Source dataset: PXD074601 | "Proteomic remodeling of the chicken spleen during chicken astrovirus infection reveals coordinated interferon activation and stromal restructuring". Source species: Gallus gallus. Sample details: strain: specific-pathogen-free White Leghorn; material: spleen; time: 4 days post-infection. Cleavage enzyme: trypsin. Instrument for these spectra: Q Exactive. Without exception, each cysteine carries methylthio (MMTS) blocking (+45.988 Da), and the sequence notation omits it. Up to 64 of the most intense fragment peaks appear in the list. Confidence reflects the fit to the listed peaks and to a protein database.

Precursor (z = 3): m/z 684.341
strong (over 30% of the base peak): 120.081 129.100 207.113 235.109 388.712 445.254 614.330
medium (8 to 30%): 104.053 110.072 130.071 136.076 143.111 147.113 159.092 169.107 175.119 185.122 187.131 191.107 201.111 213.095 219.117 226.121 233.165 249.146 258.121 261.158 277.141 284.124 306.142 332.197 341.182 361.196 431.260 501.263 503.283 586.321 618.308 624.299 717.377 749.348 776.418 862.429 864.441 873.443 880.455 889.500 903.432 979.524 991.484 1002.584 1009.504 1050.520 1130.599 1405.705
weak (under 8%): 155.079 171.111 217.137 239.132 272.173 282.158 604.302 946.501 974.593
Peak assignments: 147.113 -> y1; 503.283 -> y4; 618.308 -> y5; 749.348 -> y6; 862.429 -> y7; 1009.504 -> y8; 1405.705 -> y12; 873.443 -> y15^2; 235.109 -> b2; 306.142 -> b3; 991.484 -> y8-H2O; 864.441 -> y15-H2O^2; 207.113 -> a2; 284.124 -> int(APD); 341.182 -> int(PDK); 624.299 -> int(PDKPGE); 104.053 -> imm(M); 120.081 -> imm(F)
Candidate sequences:
1. SFAPDKPGEIFLMDLNEK	0.99
Molecular formula: C93H143N21O29S | Matched intensity: 38% | Cleavages seen: 9 of 17